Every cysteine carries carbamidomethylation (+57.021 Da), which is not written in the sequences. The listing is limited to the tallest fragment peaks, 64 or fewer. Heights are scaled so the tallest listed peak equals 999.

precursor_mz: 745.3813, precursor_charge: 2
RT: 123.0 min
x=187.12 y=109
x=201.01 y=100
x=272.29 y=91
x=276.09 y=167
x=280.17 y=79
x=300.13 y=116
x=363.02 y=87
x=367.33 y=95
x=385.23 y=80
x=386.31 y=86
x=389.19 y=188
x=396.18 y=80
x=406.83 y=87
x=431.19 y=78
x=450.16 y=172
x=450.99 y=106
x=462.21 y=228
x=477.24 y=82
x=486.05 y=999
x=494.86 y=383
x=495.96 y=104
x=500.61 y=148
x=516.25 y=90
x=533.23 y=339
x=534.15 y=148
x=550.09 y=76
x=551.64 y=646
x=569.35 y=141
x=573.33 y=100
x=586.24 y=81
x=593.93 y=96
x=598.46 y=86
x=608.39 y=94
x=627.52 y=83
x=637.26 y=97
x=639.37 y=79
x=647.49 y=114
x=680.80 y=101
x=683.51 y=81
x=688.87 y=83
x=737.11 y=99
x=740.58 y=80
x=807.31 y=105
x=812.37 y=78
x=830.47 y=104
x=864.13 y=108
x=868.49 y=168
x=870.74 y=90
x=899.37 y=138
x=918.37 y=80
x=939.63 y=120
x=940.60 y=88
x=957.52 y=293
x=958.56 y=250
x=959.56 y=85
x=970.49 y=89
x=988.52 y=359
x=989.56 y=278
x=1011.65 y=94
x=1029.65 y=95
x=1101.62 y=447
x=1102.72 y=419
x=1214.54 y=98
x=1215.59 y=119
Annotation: 276.09 y3 +GEA; 389.19 y4 +I; 573.33 y6 +AL; 957.52 y10; 363.02 b3 +M[Oxidation]SQ; 462.21 b4 +V; 533.23 b5 +A; 830.47 b8 +PSL; 988.52 b10 +SA; 1101.62 b11 +L; 1214.54 b12 +I; 516.25 b5-NH3; 812.37 b8-H2O; 899.37 b9-H2O; 970.49 b10-H2O; 534.15 b5 iso1; 989.56 b10 iso1
First choice: M[Oxidation]SQVAPSLSALIGEA 99%
Modified residues: oxidation on M1
Molecular formula: C63H108N16O23S
Calculated mass: 1488.7494 Da
Neutral mass: 1488.748 Da
Specificity: one end was not made by the enzyme

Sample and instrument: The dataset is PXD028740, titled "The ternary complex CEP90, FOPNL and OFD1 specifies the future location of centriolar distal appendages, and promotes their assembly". The sample material stems from Homo sapiens. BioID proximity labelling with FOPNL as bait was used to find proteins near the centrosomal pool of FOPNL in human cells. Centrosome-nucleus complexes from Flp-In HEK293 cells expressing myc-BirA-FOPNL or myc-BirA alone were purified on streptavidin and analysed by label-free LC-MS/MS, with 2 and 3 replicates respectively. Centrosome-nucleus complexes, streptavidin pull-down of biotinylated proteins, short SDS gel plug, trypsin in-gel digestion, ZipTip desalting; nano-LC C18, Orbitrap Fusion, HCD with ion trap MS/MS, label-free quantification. The sample: strain: HEK293 Flp-In T-REx; material: centrosome-nucleus complexes; extract: streptavidin pull-down (BioID). Peptides were produced with trypsin as the protease. Note that the data were acquired on Orbitrap Fusion with CID fragmentation. Fragment m/z values are accurate only to about 0.5.